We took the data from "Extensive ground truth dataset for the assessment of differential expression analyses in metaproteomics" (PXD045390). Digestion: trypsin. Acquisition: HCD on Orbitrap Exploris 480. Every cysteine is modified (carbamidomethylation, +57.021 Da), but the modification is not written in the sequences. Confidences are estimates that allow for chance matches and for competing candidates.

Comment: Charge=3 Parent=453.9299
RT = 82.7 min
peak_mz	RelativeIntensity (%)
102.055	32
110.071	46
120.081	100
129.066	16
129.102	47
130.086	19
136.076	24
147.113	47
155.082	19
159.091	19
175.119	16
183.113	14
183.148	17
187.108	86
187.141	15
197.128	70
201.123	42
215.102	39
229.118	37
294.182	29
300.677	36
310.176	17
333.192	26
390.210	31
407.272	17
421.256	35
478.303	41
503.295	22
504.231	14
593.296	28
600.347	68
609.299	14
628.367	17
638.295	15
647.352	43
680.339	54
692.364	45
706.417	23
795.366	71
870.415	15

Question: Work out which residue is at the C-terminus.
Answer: R = arginine.

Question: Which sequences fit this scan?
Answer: HAVLPELPLASGR
ID confidence: almost certain

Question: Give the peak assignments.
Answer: 175.119 (y1), 390.210 (y4), 503.295 (y5), 600.347 (y6), 300.677 (y6^2), 421.256 (b4), 647.352 (b6), 102.055 (Imm-E), 110.071 (Imm-H)

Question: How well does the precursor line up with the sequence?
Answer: The calculated m/z equals 453.9296; accordingly, the error equals +0.6 ppm.